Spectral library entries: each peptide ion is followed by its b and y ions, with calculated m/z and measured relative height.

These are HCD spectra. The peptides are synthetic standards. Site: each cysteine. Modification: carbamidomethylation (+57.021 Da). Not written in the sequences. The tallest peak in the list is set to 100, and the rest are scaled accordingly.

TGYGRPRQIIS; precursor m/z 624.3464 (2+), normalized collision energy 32
106.050 5 y_1
159.076 17 b_2
219.134 22 y_2
322.140 15 b_3
394.712 33 b_7++
435.269 4 y_7++
458.741 32 b_8++
463.780 6 y_8++
515.283 58 b_9++
535.262 33 b_5
545.312 7 y_9++
571.825 100 b_10++
573.823 9 y_10++
713.430 79 y_6
788.416 10 b_7

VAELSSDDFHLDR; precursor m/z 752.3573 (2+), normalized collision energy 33
171.113 69 b_2
175.119 21 y_1
290.146 12 y_2
300.155 65 b_3
401.696 2 y_6++
403.230 16 y_3
413.239 5 b_4
459.209 2 y_7++
500.271 2 b_5
502.725 7 y_8++
540.289 16 y_4
546.241 15 y_9++
602.783 13 y_10++
667.305 9 y_11++
687.357 32 y_5
702.823 8 y_12++
802.384 23 y_6
917.411 18 y_7
1004.443 44 y_8
1091.475 100 y_9
1101.485 3 b_10
1204.559 33 y_10
1214.569 1 b_11
1329.596 2 b_12
1333.602 17 y_11
1404.639 5 y_12

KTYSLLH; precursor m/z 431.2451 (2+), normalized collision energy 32
156.077 100 y_1
230.150 2 b_2
269.161 25 y_2
382.245 5 y_3
469.277 12 y_4
593.329 3 b_5
632.340 15 y_5
706.413 3 b_6
733.388 20 y_6

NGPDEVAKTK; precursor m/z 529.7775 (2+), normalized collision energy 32
147.113 47 y_1
172.072 16 b_2
248.160 41 y_2
269.124 8 b_3
376.255 21 y_3
444.245 100 y_8++
447.293 50 y_4
472.756 78 y_9++
546.361 47 y_5
675.404 39 y_6
790.430 51 y_7
887.483 38 y_8
944.505 17 y_9

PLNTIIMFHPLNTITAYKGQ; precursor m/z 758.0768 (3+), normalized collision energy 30
147.076 66 y_1
204.098 17 y_2
211.144 100 b_2
325.187 75 b_3
332.193 73 y_3
426.235 55 b_4
495.256 30 y_4
534.289 16 b_9++
539.319 29 b_5
566.293 14 y_5
603.330 23 y_11++
639.357 8 b_11++
652.403 13 b_6
667.341 43 y_6
671.859 18 y_12++
696.379 7 b_12++
746.903 15 b_13++
780.425 21 y_7
783.443 11 b_7
810.914 23 y_14++
867.456 43 y_15++
881.473 15 y_8
923.998 18 y_16++
930.512 8 b_8
974.522 26 y_17++
995.516 29 y_9
1031.543 46 y_18++
1067.571 18 b_9
1088.085 14 y_19++
1205.652 59 y_11
1342.711 12 y_12

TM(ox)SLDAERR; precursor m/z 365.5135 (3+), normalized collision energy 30
166.114 15 y_2++
175.119 42 y_1
249.090 6 b_2
266.154 62 y_4++
323.667 16 y_5++
331.220 7 y_2
380.209 20 y_6++
423.725 100 y_7++
497.243 19 y_8++
531.300 3 y_4
646.327 4 y_5

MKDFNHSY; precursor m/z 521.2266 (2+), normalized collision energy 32
182.081 61 y_1
260.143 17 b_2
269.113 32 y_2
375.170 10 b_3
387.174 13 b_6++
406.172 25 y_3
430.690 10 b_7++
455.706 35 y_7++
520.215 11 y_4
636.281 5 b_5
667.283 21 y_5
773.340 13 b_6
782.310 100 y_6
910.405 35 y_7